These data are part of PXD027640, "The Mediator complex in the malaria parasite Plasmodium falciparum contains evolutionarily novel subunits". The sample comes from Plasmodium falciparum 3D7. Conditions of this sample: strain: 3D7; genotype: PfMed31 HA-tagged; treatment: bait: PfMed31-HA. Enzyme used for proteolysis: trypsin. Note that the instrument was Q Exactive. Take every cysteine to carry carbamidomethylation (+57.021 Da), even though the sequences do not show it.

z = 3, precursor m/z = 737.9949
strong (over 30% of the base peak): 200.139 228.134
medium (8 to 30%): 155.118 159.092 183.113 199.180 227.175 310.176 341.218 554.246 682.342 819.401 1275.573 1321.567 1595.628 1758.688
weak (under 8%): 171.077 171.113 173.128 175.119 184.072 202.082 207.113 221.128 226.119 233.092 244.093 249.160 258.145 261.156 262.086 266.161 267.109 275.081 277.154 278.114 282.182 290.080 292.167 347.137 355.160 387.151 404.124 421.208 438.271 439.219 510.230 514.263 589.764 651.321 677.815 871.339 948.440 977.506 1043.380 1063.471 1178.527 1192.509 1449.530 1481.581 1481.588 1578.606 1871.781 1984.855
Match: NILLYNCEEDEHKDEYK (90%)
Mods: only the fixed ones
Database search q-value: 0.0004
From protein: ABC transporter I family member 1, putative (PF3D7_0319700, O97278)
Location: 2639-2655
Order not fixed by the main ion series: N1-I2, Y16-K17
Ion assignments: 200.139 [a2], 228.134 [b2], 341.218 [b3], 1595.628 [y12], 199.180 [int(IL-CO)], 310.176 [y2], 1758.688 [y13], 819.401 [y6], 227.175 [int(IL)], 554.246 [y4], 682.342 [y5], 1321.567 [y10], 1192.509 [y9], 278.114 [int(YN)], 249.160 [int(LY-CO)], 421.208 [y3-H2O], 1063.471 [y8], 1481.588 [y11], 1984.855 [y15], 948.440 [y7], 871.339 [y13-NH3²⁺], 277.154 [int(LY)], 275.081 [int(NC)], 1871.781 [y14], 290.080 [int(CE)], 1578.606 [y12-NH3], 262.086 [int(CE-CO)], 292.167 [y2-H2O], 510.230 [int(DEHK)], 267.109 [int(EH)], 439.219 [y3], 404.124 [int(NCE)], 266.161 [int(HK)]